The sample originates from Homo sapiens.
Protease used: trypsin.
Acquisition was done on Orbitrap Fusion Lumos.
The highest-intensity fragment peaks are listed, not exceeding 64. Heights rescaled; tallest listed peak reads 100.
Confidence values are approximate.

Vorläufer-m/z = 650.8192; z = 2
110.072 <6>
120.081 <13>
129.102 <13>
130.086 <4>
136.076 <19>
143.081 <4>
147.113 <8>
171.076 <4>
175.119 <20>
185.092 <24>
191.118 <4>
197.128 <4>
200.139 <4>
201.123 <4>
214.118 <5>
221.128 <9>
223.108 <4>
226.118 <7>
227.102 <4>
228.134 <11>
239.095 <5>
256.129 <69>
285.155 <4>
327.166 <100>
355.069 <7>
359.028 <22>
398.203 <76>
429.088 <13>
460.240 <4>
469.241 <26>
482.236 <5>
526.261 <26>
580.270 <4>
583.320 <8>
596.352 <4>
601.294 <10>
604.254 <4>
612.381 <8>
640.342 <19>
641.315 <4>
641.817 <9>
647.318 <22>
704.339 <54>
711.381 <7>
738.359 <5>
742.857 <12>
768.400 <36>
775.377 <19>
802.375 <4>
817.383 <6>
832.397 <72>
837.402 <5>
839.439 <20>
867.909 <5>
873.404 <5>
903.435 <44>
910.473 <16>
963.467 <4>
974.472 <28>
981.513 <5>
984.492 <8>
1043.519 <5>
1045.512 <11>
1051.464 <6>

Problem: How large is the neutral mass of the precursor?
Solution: From (m/z − 1.00728) × 2 we get 1299.624 Da.

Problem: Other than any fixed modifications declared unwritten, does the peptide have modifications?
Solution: Yes - acetylation on the N-terminus and oxidation on M12.

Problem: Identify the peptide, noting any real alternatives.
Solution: [Acetyl]-AAAAAAGAGPEM[Oxidation]VR
Assignment confidence: secure
Runners-up: n/a

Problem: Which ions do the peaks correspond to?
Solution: 143.081 [int AA], 175.119 [y1], 185.092 [b2], 214.118 [int AAA], 226.118 [int AGP], 227.102 [int PE], 228.134 [a3], 256.129 [b3], 285.155 [int AAAA], 327.166 [b4], 398.203 [b5], 469.241 [b6], 526.261 [b7], 583.320 [y5-CH4SO], 640.342 [y6-CH4SO], 641.817 [precursor-H2O++], 647.318 [y5], 704.339 [y6], 711.381 [y7-CH4SO], 768.400 [y8-CH4SO], 775.377 [y7], 832.397 [y8], 839.439 [y9-CH4SO], 903.435 [y9], 910.473 [y10-CH4SO], 974.472 [y10], 981.513 [y11-CH4SO], 1045.512 [y11]

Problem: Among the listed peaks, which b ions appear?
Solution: b2, b3, b4, b5, b6 and b7.

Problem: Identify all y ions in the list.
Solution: y1, y5, y6, y7, y8, y9, y10 and y11.

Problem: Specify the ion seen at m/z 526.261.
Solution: That's b7 at m/z 526.261, in other words the first 7 residues (AAAAAAG), charge 1+.

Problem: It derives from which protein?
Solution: Mitogen-activated protein kinase 1 (MAPK1, P28482), residues 2 to 15.